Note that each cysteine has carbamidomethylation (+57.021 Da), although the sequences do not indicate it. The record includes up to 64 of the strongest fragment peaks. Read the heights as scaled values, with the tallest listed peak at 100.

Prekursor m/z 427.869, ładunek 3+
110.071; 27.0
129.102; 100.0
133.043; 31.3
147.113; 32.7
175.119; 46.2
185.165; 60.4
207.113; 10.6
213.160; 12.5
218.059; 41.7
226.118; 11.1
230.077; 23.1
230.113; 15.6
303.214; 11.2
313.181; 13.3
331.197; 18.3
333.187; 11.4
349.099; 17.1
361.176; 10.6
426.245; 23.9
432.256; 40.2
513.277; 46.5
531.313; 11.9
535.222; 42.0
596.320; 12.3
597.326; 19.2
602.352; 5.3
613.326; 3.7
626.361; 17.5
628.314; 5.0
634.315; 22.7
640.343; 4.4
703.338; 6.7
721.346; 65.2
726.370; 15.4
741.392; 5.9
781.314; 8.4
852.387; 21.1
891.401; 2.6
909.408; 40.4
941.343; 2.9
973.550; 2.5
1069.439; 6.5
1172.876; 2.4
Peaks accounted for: 147.11 [y1+ +K], 303.21 [y2+ +R], 432.26 [y3+ +E], 634.32 [y5+ +SD], 721.35 [y6+ +S], 361.18 [y6++], 852.39 [y7+ +M], 909.41 [y8+ +G], 1069.44 [y9+ +C], 535.22 [y9++], 213.16 [b2+ +VL], 129.10 [y1-H2O+], 703.34 [y6-H2O+], 891.40 [y8-H2O+], 185.17 [a2+], 218.06 [int CG], 349.10 [int CGM], 133.04 [immonium C(cam)]
Peptide candidates: {"VLCGMSSDERK": 0.99}
PTMs: only the fixed ones | Monoisotopic mass: 1280.5853 Da | Backbone bonds with an ion: 8 of 10 | Protein: E3 ubiquitin-protein ligase HECTD1 (HECTD1, Q9ULT8) | Protein's organism: Homo sapiens | Neutral mass: 1280.585 Da | Order not fixed by the main ion series: V1-L2, S7-D8

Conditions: This sample is of Homo sapiens origin. Enzyme: trypsin. The spectra were recorded with HCD fragmentation.